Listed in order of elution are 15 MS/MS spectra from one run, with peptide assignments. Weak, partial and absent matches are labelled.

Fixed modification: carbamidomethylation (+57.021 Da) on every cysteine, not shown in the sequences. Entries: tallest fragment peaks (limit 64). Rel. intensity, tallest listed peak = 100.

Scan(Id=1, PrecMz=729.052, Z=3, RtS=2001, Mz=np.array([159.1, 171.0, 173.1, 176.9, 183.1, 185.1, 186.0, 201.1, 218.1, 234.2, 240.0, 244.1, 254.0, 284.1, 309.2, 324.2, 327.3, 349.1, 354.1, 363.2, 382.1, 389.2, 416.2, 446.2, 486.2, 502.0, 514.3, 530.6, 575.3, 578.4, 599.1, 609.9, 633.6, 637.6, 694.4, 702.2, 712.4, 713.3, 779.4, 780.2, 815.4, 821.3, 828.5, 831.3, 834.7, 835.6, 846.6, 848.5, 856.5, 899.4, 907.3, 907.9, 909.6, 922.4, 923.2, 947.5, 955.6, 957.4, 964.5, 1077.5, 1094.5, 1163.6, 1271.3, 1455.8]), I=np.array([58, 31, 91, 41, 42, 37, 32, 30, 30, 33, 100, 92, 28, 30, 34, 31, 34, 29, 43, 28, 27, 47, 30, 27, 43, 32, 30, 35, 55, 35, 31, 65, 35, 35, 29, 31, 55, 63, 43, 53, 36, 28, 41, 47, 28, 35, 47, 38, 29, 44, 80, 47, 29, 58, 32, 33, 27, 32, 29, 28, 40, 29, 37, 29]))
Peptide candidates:
1. ASVLQQLDRVDETPGPPHPK with an M+1 precursor, favoured
Peaks accounted for:
b2 159.1
y2 244.1
y3-H2O 363.2
y8++ 416.2
y14-H2O+++ or y14-NH3+++ 514.3
y5 575.3
y14++ 779.4
y15-H2O++ or y15-NH3++ 834.7
y16++ 907.3
y17++ 964.5
b13 1455.8

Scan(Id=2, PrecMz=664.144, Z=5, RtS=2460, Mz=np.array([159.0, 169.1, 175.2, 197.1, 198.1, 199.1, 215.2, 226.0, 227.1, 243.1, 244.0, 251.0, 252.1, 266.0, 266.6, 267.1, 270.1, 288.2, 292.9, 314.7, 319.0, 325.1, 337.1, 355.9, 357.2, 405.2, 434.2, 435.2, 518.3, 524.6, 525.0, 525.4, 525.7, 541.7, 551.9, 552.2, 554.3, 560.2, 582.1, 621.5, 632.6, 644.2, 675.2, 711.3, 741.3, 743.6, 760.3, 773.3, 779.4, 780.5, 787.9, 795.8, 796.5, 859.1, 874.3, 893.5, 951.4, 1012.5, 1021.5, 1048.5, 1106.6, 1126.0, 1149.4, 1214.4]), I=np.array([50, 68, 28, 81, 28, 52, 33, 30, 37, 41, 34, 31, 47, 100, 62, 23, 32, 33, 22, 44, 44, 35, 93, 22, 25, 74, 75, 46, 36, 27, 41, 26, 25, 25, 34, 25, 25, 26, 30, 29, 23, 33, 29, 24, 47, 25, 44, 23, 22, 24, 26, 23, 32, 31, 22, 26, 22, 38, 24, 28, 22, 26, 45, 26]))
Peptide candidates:
1. HAQPPPIPVQNDPELYEKLTSSNEINKEK with an M+1 precursor, probable
Peaks accounted for:
b3++ 169.1
b5++ 266.0
b6++ 314.7
b3 337.1
b4 434.2
y4 518.3
b7 741.3
y6 760.3
y22+++ 859.1
y7 874.3
y9 1048.5
y10 1149.4

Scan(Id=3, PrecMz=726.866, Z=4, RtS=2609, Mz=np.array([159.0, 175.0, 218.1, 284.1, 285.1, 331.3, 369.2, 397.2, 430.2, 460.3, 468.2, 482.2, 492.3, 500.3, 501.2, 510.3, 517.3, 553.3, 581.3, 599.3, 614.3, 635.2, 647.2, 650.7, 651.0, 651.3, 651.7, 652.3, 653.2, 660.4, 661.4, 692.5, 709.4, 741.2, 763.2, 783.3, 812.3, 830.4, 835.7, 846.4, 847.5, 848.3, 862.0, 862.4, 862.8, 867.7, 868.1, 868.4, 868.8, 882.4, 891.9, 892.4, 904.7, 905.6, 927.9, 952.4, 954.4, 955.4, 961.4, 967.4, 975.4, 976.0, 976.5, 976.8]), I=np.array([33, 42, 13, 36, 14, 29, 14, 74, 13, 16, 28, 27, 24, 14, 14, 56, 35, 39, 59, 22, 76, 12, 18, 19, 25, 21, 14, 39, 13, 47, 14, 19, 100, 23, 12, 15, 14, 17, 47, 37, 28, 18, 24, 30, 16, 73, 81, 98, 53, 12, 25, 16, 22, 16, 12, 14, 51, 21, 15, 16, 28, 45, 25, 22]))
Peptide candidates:
1. SSQPPADRDPAPFRAEPTHWCLLVR with an M+1 precursor, probable
Peaks accounted for:
immonium W 159.0
b2 or y1 175.0
y3-H2O 369.2
y7++ 492.3
y4 500.3
y5 660.4
y5 isotope 661.4
y21+++ 835.7
y6 846.4
b16++ 862.0
y22+++ 868.1
b9 954.4
b9 isotope 955.4
b18++ 961.4
y16++ 976.0

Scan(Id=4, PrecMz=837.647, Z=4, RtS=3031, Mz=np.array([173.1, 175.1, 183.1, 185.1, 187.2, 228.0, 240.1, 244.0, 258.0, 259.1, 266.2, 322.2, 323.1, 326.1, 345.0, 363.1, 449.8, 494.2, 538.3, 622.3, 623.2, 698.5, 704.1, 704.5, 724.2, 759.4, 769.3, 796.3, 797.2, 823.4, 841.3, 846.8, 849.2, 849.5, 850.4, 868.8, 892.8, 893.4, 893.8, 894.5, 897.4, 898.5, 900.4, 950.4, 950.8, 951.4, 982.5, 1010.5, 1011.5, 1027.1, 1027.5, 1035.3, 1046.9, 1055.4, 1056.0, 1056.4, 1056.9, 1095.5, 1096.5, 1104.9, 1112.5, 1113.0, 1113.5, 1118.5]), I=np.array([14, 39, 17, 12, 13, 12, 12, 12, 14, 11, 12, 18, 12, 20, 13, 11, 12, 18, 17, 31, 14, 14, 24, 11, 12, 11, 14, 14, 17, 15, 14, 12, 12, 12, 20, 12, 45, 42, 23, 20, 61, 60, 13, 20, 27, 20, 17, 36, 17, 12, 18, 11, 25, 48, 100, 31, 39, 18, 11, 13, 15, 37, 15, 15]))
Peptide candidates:
1. HQDLQFAGLLNPLDSPHHMRQDEESEFR with an M+1 precursor, secure
Peaks accounted for:
y1 175.1
b2 266.2
y2 322.2
b4 494.2
y4 538.3
b5 622.3
b5 isotope 623.2
b6 769.3
y6 796.3
b7-NH3 823.4
y13++ 849.5
y14++ 892.8
b8 897.4
y15++ 950.4
a9 982.5
b9 1010.5
b9 isotope 1011.5
y17++ 1056.0
a10 1095.5
y18++ 1113.0

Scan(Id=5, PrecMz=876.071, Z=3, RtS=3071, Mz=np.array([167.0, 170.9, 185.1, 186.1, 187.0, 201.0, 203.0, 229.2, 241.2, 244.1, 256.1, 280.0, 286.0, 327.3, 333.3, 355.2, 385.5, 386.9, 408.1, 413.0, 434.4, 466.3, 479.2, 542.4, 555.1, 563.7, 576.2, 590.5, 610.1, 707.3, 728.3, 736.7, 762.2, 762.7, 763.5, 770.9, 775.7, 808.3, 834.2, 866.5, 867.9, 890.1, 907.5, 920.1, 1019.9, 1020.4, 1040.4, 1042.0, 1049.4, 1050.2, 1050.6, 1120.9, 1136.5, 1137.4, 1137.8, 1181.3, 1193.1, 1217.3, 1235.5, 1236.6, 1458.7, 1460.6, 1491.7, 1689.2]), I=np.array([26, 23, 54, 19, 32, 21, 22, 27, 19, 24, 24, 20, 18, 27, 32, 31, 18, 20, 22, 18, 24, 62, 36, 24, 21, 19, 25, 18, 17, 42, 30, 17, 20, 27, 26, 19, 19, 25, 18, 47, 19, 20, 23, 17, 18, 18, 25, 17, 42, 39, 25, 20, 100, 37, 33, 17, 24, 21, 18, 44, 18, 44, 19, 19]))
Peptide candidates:
1. VTTEEFEAPMPSAVSGDDSQLTASR with an M+1 precursor, probable
Peaks accounted for:
y3++ 167.0
b2 201.0
y2-H2O 244.1
y3 333.3
b6 707.3
a7 or b16-H2O++ 808.3
b8 907.5
b20++ 1040.4
y10 1049.4
y11 1136.5
y11 isotope 1137.4
b24-H2O++ 1217.3
y12 1235.5

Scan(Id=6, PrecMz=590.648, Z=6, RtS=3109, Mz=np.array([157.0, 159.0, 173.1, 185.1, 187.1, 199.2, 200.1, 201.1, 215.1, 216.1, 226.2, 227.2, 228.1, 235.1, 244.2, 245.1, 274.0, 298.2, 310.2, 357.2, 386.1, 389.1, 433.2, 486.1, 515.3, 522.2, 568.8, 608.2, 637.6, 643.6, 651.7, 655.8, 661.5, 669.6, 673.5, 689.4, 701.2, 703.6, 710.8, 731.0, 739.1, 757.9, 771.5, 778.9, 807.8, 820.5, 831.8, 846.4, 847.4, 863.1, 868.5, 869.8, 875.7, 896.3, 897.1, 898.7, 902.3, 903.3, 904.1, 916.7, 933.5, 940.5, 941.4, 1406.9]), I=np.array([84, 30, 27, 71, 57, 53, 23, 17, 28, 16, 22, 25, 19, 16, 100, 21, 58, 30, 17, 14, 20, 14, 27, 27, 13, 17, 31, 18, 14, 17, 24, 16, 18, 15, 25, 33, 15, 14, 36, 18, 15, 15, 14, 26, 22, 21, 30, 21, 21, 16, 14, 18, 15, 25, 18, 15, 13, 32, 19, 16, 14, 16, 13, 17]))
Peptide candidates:
1. ALLLTGDFSQAGNKGHHVWVTKDELGDYLKPK with an M+1 precursor, probable
Peaks accounted for:
a2 157.0
immonium W 159.0
b2 185.1
y3++ 187.1
y2-H2O 226.2
y2-NH3 227.2
y2 244.2
b3 298.2
y16+++ 643.6
y17+++ 689.4
y7 820.5
y15++ 896.3
y24+++ 903.3
y8 933.5
y12 1406.9

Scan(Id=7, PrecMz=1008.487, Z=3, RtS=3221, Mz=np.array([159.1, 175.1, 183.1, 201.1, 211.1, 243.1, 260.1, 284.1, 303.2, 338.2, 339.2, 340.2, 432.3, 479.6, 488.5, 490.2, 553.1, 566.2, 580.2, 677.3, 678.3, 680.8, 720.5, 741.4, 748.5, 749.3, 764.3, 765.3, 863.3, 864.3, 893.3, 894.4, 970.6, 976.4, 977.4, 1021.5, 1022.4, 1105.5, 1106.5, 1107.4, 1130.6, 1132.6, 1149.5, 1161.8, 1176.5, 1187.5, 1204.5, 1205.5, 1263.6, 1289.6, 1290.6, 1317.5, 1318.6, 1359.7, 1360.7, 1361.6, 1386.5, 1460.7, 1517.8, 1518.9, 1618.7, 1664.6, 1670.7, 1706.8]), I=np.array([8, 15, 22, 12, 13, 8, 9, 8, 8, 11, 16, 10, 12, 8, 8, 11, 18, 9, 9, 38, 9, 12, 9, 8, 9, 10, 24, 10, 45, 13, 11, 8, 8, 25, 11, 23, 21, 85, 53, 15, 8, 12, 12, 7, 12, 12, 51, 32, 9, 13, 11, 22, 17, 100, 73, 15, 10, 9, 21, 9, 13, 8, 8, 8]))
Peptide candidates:
1. RQTSCDDIEVLSTGTPLQQESPELYR with an M+1 precursor, secure
Peaks accounted for:
y1 175.1
y2 338.2
y5++ 339.2
b7++ 432.3
b9++ 553.1
y4 580.2
y5 677.3
y5 isotope 678.3
y6 764.3
y6 isotope 765.3
b7 863.3
b7 isotope 864.3
y7 893.3
y7 isotope 894.4
b8 976.4
b8 isotope 977.4
y8 1021.5
b9 1105.5
b9 isotope 1106.5
y9-NH3 1132.6
y9 1149.5
a10 1176.5
b10-NH3 1187.5
b10 1204.5
b10 isotope 1205.5
a11 1289.6
b11 1317.5
b11 isotope 1318.6
y11 1359.7
y11 isotope 1360.7
b12-H2O 1386.5
y12 1460.7
y13 1517.8
y13 isotope 1518.9
y14 1618.7

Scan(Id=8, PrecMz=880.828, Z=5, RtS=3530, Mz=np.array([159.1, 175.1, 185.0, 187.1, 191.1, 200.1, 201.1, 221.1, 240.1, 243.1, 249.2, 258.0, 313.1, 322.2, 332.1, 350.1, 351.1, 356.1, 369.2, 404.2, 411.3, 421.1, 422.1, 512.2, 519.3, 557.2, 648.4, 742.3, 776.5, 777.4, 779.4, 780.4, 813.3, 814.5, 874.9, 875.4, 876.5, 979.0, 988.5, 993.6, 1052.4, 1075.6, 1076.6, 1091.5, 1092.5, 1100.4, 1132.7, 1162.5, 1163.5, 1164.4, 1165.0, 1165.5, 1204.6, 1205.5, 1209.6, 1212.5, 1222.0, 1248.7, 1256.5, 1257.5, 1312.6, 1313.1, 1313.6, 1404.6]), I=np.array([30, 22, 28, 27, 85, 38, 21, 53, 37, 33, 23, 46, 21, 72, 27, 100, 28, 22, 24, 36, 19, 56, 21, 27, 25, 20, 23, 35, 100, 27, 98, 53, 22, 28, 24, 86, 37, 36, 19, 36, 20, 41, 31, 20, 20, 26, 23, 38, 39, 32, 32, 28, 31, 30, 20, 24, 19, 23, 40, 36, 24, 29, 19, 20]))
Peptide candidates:
1. YWALGQKDEALEQNIQALEENHQTQEQESLVQEDKTR with an M+1 precursor, probable
Peaks accounted for:
immonium W 159.1
y1 175.1
a2 322.2
b2-H2O 332.1
b2 350.1
b2 isotope 351.1
y3 404.2
b3 421.1
b3 isotope 422.1
y4 519.3
y5 648.4
y6 776.5
y6 isotope 777.4
y20+++ 814.5
y7 875.4
y7 isotope 876.5
y8 988.5
y9 1075.6
y9 isotope 1076.6
b9 1091.5
b10 1162.5
y19++ 1165.0
y10 1204.6
y20-NH3++ or y20-H2O++ 1212.5
y21++ 1256.5
b12 1404.6

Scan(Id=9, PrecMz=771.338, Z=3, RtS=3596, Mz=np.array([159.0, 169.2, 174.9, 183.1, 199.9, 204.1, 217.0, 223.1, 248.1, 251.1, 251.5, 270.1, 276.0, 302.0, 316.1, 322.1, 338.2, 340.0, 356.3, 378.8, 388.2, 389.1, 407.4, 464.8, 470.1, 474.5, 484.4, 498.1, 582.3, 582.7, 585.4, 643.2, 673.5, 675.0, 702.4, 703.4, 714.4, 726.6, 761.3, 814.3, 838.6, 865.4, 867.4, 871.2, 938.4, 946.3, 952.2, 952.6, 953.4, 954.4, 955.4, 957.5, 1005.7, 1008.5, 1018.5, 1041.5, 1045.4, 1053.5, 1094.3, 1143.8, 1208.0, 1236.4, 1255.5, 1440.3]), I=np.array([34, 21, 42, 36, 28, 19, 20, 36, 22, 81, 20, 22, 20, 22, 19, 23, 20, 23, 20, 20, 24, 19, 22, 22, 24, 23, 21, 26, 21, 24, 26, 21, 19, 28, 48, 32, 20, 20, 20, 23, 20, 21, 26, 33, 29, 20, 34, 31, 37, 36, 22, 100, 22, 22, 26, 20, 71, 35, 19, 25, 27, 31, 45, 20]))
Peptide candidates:
1. MFYKDWWNSTSYSNYYR with an M+1 precursor, probable
Peaks accounted for:
immonium W 159.0
y1 174.9
a2 251.1
y2 338.2
y5 702.4
y12++ 814.3
y6 865.4
b6 or y13++ 871.2
y7 952.2
y8 1053.5

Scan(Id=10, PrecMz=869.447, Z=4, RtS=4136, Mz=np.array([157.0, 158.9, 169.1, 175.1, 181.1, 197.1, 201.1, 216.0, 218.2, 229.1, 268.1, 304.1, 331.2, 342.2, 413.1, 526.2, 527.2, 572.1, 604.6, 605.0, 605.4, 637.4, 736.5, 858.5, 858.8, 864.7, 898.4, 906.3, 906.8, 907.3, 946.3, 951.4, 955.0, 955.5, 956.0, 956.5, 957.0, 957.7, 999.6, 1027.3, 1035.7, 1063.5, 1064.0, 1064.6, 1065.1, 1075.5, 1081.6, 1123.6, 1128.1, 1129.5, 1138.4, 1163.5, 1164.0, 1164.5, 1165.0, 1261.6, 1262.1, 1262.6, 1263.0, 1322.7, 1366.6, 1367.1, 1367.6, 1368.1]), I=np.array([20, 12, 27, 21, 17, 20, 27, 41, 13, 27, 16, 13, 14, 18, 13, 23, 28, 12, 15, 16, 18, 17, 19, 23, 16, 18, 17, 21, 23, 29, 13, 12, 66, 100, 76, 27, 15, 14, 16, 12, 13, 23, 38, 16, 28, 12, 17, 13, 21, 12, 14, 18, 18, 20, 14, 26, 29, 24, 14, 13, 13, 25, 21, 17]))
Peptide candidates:
1. SQPSPMLPLPVAEGCPPPALTEEMLLKREER with an M+2 precursor, probable
Peaks accounted for:
y1 175.1
b2 216.0
y2 304.1
y15+++ 605.0
prec-H2O++++ 864.7
y15++ 906.8
b9 951.4
y16++ 955.5
y18++ 1064.0
y19++ 1128.1
y30+++ or b11-H2O 1129.5
y20++ 1163.5
y22++ 1262.1
y24++ 1367.1

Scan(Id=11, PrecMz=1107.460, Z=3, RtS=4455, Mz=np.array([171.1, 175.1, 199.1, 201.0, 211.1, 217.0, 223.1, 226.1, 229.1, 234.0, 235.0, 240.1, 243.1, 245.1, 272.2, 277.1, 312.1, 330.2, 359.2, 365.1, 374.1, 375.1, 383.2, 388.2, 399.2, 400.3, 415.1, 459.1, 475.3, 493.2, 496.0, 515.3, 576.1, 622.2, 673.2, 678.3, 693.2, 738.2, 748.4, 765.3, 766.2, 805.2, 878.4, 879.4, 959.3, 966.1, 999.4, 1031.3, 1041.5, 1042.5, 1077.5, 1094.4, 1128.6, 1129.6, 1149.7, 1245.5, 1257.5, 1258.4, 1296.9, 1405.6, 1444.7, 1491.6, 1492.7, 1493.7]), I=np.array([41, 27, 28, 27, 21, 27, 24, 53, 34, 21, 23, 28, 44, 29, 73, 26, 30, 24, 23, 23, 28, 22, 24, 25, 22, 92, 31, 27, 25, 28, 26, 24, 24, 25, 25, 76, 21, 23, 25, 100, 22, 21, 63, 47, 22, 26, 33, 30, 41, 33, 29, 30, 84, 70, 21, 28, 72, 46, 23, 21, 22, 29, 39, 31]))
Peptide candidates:
1. VEETDM[+15.9949]EDEFEQPTMSFESYLSYDQPR with an M+2 precursor, favoured
2. VEETDMEDEFEQPTM[+15.9949]SFESYLSYDQPR with an M+2 precursor, outside chance
The doubt is over which residue is modified.
Peaks accounted for (first sequence):
y1 175.1
a2 or y3++ 201.0
b2-H2O 211.1
b2 229.1
y2 272.2
a3 330.2
y3-NH3 or y6++ 383.2
y3 400.3
b4 459.1
y4 515.3
y5 678.3
y6-NH3 748.4
y6 765.3
y6 isotope 766.2
y7 878.4
y16-H2O++ 966.1
b17++ 1031.3
y8 1041.5
y8 isotope 1042.5
b9 1094.4
y9 1128.6
y9 isotope 1129.6
y10 1257.5
y10 isotope 1258.4
y12 1491.6

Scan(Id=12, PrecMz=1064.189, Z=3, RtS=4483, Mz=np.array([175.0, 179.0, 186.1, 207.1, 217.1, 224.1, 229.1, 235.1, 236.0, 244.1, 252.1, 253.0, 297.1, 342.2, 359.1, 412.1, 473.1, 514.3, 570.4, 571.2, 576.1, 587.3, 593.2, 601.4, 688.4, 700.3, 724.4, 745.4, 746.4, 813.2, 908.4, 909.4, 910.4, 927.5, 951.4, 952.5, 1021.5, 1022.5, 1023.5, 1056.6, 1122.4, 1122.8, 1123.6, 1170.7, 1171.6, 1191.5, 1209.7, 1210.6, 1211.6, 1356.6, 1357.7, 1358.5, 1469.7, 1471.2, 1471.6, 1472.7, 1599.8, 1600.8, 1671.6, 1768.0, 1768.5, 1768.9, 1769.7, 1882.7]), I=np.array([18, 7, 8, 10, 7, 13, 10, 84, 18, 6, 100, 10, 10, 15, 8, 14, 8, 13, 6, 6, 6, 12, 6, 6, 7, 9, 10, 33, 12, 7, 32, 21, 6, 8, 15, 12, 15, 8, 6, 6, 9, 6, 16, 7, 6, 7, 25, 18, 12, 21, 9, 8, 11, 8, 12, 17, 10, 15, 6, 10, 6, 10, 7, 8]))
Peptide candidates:
1. NHPMLMNLLKDNPAQDFSTLYGSSPLER with an M+2 precursor, probable
Peaks accounted for:
y1 175.0
a2 224.1
b2-NH3 235.1
b2 252.1
b5++ 297.1
y4 514.3
b5 593.2
y5 601.4
y6 688.4
b6 724.4
y7 745.4
y7 isotope 746.4
y8 908.4
y8 isotope 909.4
b8 951.4
y9 1021.5
y9 isotope 1022.5
y10 1122.4
y11-H2O 1191.5
y11 1209.7
y11 isotope 1210.6
y12 1356.6
y12 isotope 1357.7
y26++ 1469.7
y13 1471.6
y14 1599.8

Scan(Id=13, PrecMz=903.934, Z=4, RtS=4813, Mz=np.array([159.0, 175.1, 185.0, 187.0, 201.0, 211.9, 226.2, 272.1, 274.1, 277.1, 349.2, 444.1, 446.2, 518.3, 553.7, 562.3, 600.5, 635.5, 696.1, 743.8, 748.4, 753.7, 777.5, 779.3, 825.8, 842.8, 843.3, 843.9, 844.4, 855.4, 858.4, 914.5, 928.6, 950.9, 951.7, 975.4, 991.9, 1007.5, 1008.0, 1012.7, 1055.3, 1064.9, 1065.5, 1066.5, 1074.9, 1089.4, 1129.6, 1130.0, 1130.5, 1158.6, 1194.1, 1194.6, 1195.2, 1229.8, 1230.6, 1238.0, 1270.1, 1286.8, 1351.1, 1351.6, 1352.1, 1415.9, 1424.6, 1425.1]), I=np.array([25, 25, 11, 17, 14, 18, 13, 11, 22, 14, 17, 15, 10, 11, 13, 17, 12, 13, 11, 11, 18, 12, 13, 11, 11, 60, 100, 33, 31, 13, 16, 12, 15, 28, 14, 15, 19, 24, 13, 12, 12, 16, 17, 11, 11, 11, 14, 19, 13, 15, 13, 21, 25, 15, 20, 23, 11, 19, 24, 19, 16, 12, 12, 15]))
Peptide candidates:
1. ASAFNSWFENAEEDLTDPVRCNSLEEIKALR with an M+1 precursor, probable
Peaks accounted for:
y1 175.1
a4 349.2
y5 600.5
y14++ 843.3
y7 or y22+++ 858.4
y16++ 950.9
y17++ 1007.5
y18++ 1065.5
y19++ 1130.0
y20++ 1194.1
y21++ 1229.8
y22++ 1286.8
y23++ 1351.1
y24++ 1425.1

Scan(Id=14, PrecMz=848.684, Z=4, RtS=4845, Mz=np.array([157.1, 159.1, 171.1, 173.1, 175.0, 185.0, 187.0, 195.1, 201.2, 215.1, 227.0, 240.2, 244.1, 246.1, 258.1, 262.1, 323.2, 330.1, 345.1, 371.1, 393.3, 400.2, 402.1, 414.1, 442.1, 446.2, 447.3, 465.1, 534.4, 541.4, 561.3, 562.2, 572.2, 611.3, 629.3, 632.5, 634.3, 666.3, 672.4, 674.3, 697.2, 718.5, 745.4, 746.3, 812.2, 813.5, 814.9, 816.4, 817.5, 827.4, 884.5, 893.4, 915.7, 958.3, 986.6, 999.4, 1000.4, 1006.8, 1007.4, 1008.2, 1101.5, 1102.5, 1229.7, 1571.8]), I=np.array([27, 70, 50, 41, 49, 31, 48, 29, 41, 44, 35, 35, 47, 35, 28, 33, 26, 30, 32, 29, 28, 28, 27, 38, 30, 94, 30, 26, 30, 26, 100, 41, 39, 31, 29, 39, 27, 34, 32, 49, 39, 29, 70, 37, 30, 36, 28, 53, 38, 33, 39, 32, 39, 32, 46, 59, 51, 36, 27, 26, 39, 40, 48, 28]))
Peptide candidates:
1. SVKVWNVAENSYVETLFGHQDAVAALDALSR with an M+2 precursor, probable
Peaks accounted for:
y1-H2O 157.1
immonium W 159.1
y1 175.0
b2 187.0
y2 262.1
b4 414.1
y4 446.2
y4 isotope 447.3
y5 561.3
y5 isotope 562.2
y6 674.3
y7 745.4
y7 isotope 746.3
b7 813.5
y8 816.4
b8 884.5
y17++ 893.4
y9 915.7
y10 986.6
y19++ 1006.8
y11 1101.5
y12 1229.7

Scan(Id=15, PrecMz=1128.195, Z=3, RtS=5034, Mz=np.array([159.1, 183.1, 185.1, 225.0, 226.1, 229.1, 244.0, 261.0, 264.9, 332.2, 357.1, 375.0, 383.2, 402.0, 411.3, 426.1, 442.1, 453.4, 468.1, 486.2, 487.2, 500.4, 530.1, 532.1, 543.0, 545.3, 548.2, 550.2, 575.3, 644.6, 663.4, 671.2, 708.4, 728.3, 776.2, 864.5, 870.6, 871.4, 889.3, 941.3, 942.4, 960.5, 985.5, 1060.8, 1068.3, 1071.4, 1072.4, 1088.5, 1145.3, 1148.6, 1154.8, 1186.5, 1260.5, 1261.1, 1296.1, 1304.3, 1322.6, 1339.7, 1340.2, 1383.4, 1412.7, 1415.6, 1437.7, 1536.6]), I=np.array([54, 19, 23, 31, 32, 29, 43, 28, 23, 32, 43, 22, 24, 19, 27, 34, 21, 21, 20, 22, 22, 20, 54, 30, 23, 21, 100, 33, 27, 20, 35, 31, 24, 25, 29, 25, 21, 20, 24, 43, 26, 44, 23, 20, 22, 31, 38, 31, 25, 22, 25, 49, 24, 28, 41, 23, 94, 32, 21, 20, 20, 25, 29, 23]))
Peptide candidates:
1. ENMEAISPLKNGMVEDWDSFQAILDHTYK with an M+1 precursor, probable
Peaks accounted for:
immonium W 159.1
b2 244.0
y5++ 332.2
b3-H2O 357.1
b3 375.0
y3 411.3
b4-H2O 486.2
b4-NH3 487.2
y4 548.2
b5 575.3
y5 663.4
b6-NH3 671.2
b13++ 708.4
y6 776.2
y7 889.3
y8 960.5
b9 985.5
y9 1088.5
y22++ 1304.3
y11 1322.6
b13 1415.6
y12 1437.7
b27++ 1536.6

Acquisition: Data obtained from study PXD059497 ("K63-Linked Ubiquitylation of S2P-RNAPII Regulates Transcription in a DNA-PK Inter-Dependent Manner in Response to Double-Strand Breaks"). Sample origin: Homo sapiens. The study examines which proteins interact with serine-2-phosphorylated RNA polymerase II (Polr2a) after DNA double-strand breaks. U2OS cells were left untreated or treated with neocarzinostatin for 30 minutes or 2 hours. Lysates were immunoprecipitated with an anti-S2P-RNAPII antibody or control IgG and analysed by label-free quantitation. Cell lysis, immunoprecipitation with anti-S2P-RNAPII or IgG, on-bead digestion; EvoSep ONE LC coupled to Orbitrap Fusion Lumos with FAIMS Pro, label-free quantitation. Sample details: strain: U2OS; material: cell lysate immunoprecipitate; treatment: untreated control; antibody: control IgG; extract: immunoprecipitation, on-bead digestion. Enzyme used for proteolysis: trypsin. Tandem mass spectra were obtained on Orbitrap Fusion Lumos by means of HCD fragmentation. Fragment tolerance: 0.5 m/z.